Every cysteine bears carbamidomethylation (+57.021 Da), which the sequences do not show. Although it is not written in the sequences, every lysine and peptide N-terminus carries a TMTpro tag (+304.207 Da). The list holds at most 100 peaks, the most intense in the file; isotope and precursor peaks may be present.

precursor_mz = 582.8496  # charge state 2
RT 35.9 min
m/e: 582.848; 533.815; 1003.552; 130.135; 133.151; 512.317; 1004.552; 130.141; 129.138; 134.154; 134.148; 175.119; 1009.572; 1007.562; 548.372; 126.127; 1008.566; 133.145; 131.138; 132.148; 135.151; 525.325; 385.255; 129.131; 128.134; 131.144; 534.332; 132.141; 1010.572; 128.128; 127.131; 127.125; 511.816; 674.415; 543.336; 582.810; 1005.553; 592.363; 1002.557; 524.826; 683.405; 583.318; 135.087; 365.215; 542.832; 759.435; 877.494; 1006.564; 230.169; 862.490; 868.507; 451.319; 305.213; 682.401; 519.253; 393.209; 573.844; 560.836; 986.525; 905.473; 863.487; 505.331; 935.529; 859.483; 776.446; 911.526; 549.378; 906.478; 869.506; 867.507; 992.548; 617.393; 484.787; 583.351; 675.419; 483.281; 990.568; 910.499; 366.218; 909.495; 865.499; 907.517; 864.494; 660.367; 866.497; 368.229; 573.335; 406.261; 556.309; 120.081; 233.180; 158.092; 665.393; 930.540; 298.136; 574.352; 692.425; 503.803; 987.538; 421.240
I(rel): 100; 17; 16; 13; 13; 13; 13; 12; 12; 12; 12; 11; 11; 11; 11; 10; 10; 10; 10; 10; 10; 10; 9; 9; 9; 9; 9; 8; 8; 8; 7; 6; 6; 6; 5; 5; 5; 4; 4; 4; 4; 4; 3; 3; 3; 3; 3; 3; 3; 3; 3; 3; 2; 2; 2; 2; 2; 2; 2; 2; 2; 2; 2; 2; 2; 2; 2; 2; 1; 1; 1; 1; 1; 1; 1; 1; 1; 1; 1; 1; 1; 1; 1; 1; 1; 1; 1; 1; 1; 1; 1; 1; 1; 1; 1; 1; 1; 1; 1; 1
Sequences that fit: {"TVSPSTIR": 0.90}
Mods: only the fixed ones; Monoisotopic mass: 1163.6835 Da; Intensity explained: 56%; Cleavages seen: 6 of 7; From protein: Deubiquitinating protein VCPIP1 (VCPIP1, Q96JH7); Organism: Homo sapiens; Observed mass: 1163.685 Da
What each peak is:
175.119 → y1
573.335 → y5
660.367 → y6
759.435 → y7
406.261 → b1
505.331 → b2
592.363 → b3
776.446 → b5
877.494 → b6
158.092 → y1-NH3
556.309 → y5-NH3
859.483 → b6-H2O
573.844 → precursor-H2O(2+)
582.848 → precursor(2+)
305.213 → whole tag
126.127 → tag reporter
127.125 → tag reporter
127.131 → tag reporter
128.128 → tag reporter
128.134 → tag reporter
129.131 → tag reporter
129.138 → tag reporter
130.135 → tag reporter
130.141 → tag reporter
131.138 → tag reporter
131.144 → tag reporter
132.141 → tag reporter
132.148 → tag reporter
133.145 → tag reporter
133.151 → tag reporter
134.148 → tag reporter
134.154 → tag reporter
135.151 → tag reporter
583.351 → precursor(2+) iso1

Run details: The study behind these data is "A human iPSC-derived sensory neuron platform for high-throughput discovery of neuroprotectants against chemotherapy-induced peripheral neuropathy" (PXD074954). Sample origin: Homo sapiens. Experimental condition: run type: fraction series; extract: Fe-NTA phosphopeptide enrichment; fraction: 23. The digest was prepared with trypsin. Acquisition: HCD on Orbitrap Ascend.